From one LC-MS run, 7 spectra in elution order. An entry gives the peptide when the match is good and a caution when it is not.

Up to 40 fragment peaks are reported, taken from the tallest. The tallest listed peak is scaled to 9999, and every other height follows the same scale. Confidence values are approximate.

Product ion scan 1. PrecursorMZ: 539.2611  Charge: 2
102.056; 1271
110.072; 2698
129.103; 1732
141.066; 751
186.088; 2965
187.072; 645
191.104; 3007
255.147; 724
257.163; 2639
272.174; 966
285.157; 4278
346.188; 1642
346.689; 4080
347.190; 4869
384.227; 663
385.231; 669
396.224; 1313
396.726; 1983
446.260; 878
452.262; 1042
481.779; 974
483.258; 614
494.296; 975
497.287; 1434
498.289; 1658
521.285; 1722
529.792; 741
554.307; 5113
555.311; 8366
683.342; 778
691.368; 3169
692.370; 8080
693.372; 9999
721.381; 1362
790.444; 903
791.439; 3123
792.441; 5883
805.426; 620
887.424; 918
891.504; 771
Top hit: EGKSVAEGETA
Match probability: 60%
Explained peaks:
102.056; 1271 = a1
110.072; 2698 = unknown
129.103; 1732 = unknown
141.066; 751 = unknown
186.088; 2965 = unknown
187.072; 645 = b2
191.104; 3007 = y2
255.147; 724 = unknown
257.163; 2639 = unknown
272.174; 966 = unknown
285.157; 4278 = unknown
346.188; 1642 = unknown
346.689; 4080 = unknown
347.190; 4869 = unknown
384.227; 663 = unknown
385.231; 669 = unknown
396.224; 1313 = unknown
396.726; 1983 = unknown
446.260; 878 = unknown
452.262; 1042 = unknown
481.779; 974 = unknown
483.258; 614 = b5-H2O
494.296; 975 = unknown
497.287; 1434 = unknown
498.289; 1658 = unknown
521.285; 1722 = unknown
529.792; 741 = unknown
554.307; 5113 = unknown
555.311; 8366 = unknown
683.342; 778 = b7-H2O
691.368; 3169 = unknown
692.370; 8080 = unknown
693.372; 9999 = unknown
721.381; 1362 = unknown
790.444; 903 = unknown
791.439; 3123 = unknown
792.441; 5883 = unknown
805.426; 620 = unknown
887.424; 918 = b9
891.504; 771 = unknown
Likely interfering peptide: GGAVVHGPQPR [z=2] - b3 186.088, y2 272.174, b4 285.157, b5 384.227, y4 497.287, b6 521.285, y5 554.307, y6 691.368

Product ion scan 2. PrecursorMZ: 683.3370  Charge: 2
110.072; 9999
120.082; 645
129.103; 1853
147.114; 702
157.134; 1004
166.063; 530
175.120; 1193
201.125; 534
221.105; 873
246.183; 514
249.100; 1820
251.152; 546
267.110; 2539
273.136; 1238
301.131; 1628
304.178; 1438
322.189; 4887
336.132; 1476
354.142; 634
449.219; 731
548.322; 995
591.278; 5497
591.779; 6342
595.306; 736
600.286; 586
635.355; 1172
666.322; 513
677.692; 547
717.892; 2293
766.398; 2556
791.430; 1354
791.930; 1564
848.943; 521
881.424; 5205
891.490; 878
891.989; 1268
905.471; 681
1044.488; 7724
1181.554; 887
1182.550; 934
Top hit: ALHYDMSPLYR
Match probability: 99%
Explained peaks:
110.072; 9999 = imm(H)
120.082; 645 = unknown
129.103; 1853 = unknown
147.114; 702 = unknown
157.134; 1004 = a2
166.063; 530 = unknown
175.120; 1193 = y1
201.125; 534 = unknown
221.105; 873 = unknown
246.183; 514 = unknown
249.100; 1820 = unknown
251.152; 546 = int(LH)
267.110; 2539 = unknown
273.136; 1238 = int(HY-CO)
301.131; 1628 = int(HY)
304.178; 1438 = b3-H2O
322.189; 4887 = b3
336.132; 1476 = unknown
354.142; 634 = unknown
449.219; 731 = unknown
548.322; 995 = y4
591.278; 5497 = y9^2
591.779; 6342 = y9^2 isotope
595.306; 736 = unknown
600.286; 586 = b5
635.355; 1172 = y5
666.322; 513 = unknown
677.692; 547 = unknown
717.892; 2293 = unknown
766.398; 2556 = y6
791.430; 1354 = unknown
791.930; 1564 = unknown
848.943; 521 = unknown
881.424; 5205 = y7
891.490; 878 = unknown
891.989; 1268 = unknown
905.471; 681 = unknown
1044.488; 7724 = y8
1181.554; 887 = y9
1182.550; 934 = y9 isotope

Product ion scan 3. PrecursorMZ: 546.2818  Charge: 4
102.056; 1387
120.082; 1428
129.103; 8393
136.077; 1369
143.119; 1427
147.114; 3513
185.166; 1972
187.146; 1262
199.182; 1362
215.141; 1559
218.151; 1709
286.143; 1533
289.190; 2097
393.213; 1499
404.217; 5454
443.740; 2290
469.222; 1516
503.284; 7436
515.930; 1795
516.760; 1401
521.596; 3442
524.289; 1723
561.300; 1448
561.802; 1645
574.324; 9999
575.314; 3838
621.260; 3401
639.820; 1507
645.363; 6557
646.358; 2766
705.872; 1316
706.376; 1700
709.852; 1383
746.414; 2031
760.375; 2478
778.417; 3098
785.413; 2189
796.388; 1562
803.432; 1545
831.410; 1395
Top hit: KDFDDSKTLVETGTAAVDAAK
Match probability: 99%
Explained peaks:
102.056; 1387 = imm(E)
120.082; 1428 = imm(F)
129.103; 8393 = y1-H2O
136.077; 1369 = unknown
143.119; 1427 = unknown
147.114; 3513 = y1
185.166; 1972 = unknown
187.146; 1262 = int(TL-CO)
199.182; 1362 = unknown
215.141; 1559 = int(TL)
218.151; 1709 = y2
286.143; 1533 = int(AVD)
289.190; 2097 = y3
393.213; 1499 = y9-H2O^2
404.217; 5454 = y4
443.740; 2290 = y10-H2O^2
469.222; 1516 = b8^2
503.284; 7436 = y5
515.930; 1795 = unknown
516.760; 1401 = b9-H2O^2
521.596; 3442 = unknown
524.289; 1723 = unknown
561.300; 1448 = unknown
561.802; 1645 = unknown
574.324; 9999 = y6
575.314; 3838 = unknown
621.260; 3401 = b5
639.820; 1507 = b11^2
645.363; 6557 = y7
646.358; 2766 = unknown
705.872; 1316 = unknown
706.376; 1700 = unknown
709.852; 1383 = b13-H2O^2
746.414; 2031 = y8
760.375; 2478 = b14-H2O^2
778.417; 3098 = unknown
785.413; 2189 = y9-H2O
796.388; 1562 = b15-NH3^2
803.432; 1545 = y9
831.410; 1395 = b16-H2O^2

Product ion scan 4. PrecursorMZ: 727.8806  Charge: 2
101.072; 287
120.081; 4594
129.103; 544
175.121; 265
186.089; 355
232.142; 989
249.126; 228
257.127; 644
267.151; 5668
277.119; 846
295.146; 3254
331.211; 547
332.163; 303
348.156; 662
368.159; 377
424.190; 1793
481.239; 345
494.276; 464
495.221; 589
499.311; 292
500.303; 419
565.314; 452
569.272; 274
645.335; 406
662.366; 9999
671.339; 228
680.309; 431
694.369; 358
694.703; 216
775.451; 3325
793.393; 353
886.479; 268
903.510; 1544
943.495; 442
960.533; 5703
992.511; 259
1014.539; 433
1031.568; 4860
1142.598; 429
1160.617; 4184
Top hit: FFEAGQLPAYVGR
Match probability: 99%
Explained peaks:
101.072; 287 = imm(Q)
120.081; 4594 = imm(F)
129.103; 544 = unknown
175.121; 265 = y1
186.089; 355 = int(GQ)
232.142; 989 = y2
249.126; 228 = int(FE-CO)
257.127; 644 = int(AGQ)
267.151; 5668 = a2
277.119; 846 = int(FE)
295.146; 3254 = b2
331.211; 547 = y3
332.163; 303 = int(PAY)
348.156; 662 = int(FEA)
368.159; 377 = unknown
424.190; 1793 = b3
481.239; 345 = unknown
494.276; 464 = y4
495.221; 589 = unknown
499.311; 292 = unknown
500.303; 419 = unknown
565.314; 452 = y5
569.272; 274 = unknown
645.335; 406 = y6-NH3
662.366; 9999 = y6
671.339; 228 = unknown
680.309; 431 = b6
694.369; 358 = unknown
694.703; 216 = unknown
775.451; 3325 = y7
793.393; 353 = b7
886.479; 268 = y8-NH3
903.510; 1544 = y8
943.495; 442 = unknown
960.533; 5703 = y9
992.511; 259 = unknown
1014.539; 433 = y10-NH3
1031.568; 4860 = y10
1142.598; 429 = y11-H2O
1160.617; 4184 = y11

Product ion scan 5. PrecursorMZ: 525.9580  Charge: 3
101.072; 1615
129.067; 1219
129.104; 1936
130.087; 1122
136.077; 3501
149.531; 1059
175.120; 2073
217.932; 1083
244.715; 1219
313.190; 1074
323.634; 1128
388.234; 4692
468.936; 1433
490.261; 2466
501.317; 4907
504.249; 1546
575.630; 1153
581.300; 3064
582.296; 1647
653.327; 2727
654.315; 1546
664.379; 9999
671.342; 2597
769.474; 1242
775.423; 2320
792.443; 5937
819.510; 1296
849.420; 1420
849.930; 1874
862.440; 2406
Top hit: EGQTLAAIQYIVNR
Match probability: 90%
Explained peaks:
101.072; 1615 = imm(Q)
129.067; 1219 = unknown
129.104; 1936 = unknown
130.087; 1122 = unknown
136.077; 3501 = imm(Y)
149.531; 1059 = unknown
175.120; 2073 = y1
217.932; 1083 = unknown
244.715; 1219 = unknown
313.190; 1074 = int(AIQ)
323.634; 1128 = unknown
388.234; 4692 = y3
468.936; 1433 = unknown
490.261; 2466 = unknown
501.317; 4907 = y4
504.249; 1546 = unknown
575.630; 1153 = unknown
581.300; 3064 = unknown
582.296; 1647 = b6-H2O
653.327; 2727 = b7-H2O
654.315; 1546 = b7-NH3
664.379; 9999 = y5
671.342; 2597 = b7
769.474; 1242 = unknown
775.423; 2320 = y6-NH3
792.443; 5937 = y6
819.510; 1296 = unknown
849.420; 1420 = unknown
849.930; 1874 = unknown
862.440; 2406 = unknown

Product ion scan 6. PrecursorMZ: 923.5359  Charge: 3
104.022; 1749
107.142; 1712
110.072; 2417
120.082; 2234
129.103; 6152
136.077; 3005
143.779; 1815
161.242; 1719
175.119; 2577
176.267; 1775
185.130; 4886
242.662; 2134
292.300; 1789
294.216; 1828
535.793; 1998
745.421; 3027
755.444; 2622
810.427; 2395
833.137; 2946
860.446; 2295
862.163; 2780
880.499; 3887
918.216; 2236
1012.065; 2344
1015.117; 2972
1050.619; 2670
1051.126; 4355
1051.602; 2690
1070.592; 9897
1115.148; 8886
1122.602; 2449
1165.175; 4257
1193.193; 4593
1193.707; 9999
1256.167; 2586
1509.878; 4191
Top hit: LAAQGVEAGVLHLPTIKPLDAEAVLSR
Match probability: 90%
Explained peaks:
104.022; 1749 = unknown
107.142; 1712 = unknown
110.072; 2417 = imm(H)
120.082; 2234 = unknown
129.103; 6152 = unknown
136.077; 3005 = unknown
143.779; 1815 = unknown
161.242; 1719 = unknown
175.119; 2577 = y1
176.267; 1775 = unknown
185.130; 4886 = b2
242.662; 2134 = unknown
292.300; 1789 = unknown
294.216; 1828 = unknown
535.793; 1998 = y10^2
745.421; 3027 = y7
755.444; 2622 = y14^2
810.427; 2395 = unknown
833.137; 2946 = unknown
860.446; 2295 = y8
862.163; 2780 = y25^3
880.499; 3887 = y16^2
918.216; 2236 = unknown
1012.065; 2344 = unknown
1015.117; 2972 = y19^2
1050.619; 2670 = y20^2
1051.126; 4355 = y20^2 isotope
1051.602; 2690 = unknown
1070.592; 9897 = y10
1115.148; 8886 = y21^2
1122.602; 2449 = unknown
1165.175; 4257 = unknown
1193.193; 4593 = y23^2
1193.707; 9999 = unknown
1256.167; 2586 = unknown
1509.878; 4191 = y14

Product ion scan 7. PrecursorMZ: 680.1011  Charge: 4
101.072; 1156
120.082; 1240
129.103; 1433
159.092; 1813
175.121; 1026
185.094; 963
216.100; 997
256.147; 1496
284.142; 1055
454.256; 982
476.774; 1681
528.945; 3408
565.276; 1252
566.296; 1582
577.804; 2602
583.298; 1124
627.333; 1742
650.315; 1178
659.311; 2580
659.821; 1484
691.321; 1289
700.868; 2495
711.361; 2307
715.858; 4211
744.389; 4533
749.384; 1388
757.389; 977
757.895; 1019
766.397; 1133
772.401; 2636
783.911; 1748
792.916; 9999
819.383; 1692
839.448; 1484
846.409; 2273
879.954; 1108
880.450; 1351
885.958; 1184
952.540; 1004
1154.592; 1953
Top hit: M(ox)QIKAEEISQIIEQQIQHYESR
Match probability: 90%
Explained peaks:
101.072; 1156 = imm(Q)
120.082; 1240 = unknown
129.103; 1433 = unknown
159.092; 1813 = unknown
175.121; 1026 = y1
185.094; 963 = unknown
216.100; 997 = unknown
256.147; 1496 = unknown
284.142; 1055 = unknown
454.256; 982 = unknown
476.774; 1681 = unknown
528.945; 3408 = unknown
565.276; 1252 = unknown
566.296; 1582 = unknown
577.804; 2602 = unknown
583.298; 1124 = unknown
627.333; 1742 = unknown
650.315; 1178 = y10-H2O^2
659.311; 2580 = y10^2
659.821; 1484 = unknown
691.321; 1289 = y5
700.868; 2495 = unknown
711.361; 2307 = unknown
715.858; 4211 = y11^2
744.389; 4533 = unknown
749.384; 1388 = unknown
757.389; 977 = unknown
757.895; 1019 = unknown
766.397; 1133 = unknown
772.401; 2636 = y12^2
783.911; 1748 = unknown
792.916; 9999 = unknown
819.383; 1692 = y6
839.448; 1484 = unknown
846.409; 2273 = b7
879.954; 1108 = y14^2
880.450; 1351 = y14^2 isotope
885.958; 1184 = unknown
952.540; 1004 = unknown
1154.592; 1953 = unknown

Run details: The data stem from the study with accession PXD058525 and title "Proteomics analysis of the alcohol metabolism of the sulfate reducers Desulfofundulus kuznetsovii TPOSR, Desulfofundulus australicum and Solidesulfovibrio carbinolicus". Conditions of this sample: material: cells; genotype: wild type; treatment: electron donor: ethanol; dose: 20 mM; medium: sulfate basal medium with cobalt and vitamin B12; time: mid-exponential phase. The digesting enzyme was trypsin. Data were collected with HCD fragmentation on Orbitrap Exploris 480.